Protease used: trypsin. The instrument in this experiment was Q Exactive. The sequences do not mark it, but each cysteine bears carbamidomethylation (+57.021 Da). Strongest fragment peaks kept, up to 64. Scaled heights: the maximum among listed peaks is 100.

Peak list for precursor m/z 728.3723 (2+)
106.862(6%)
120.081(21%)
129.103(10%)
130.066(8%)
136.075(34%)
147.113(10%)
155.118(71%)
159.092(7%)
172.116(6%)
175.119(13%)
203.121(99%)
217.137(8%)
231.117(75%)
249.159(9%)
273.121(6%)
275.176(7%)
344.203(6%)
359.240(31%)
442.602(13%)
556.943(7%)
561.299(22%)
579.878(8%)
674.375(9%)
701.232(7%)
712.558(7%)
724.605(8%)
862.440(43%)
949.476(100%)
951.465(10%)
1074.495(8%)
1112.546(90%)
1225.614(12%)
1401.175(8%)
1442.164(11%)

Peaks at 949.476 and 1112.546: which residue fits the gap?
Spacing 163.070 -> tyrosine (Y), residue mass 163.063.

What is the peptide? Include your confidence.
VMIYSGMISDIAR
How sure: high

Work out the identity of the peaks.
175.119 (y1), 359.240 (y3), 561.299 (y5), 674.375 (y6), 862.440 (y8), 949.476 (y9), 1112.546 (y10), 1225.614 (y11), 231.117 (b2), 344.203 (b3), 203.121 (a2), 136.075 (imm. Y)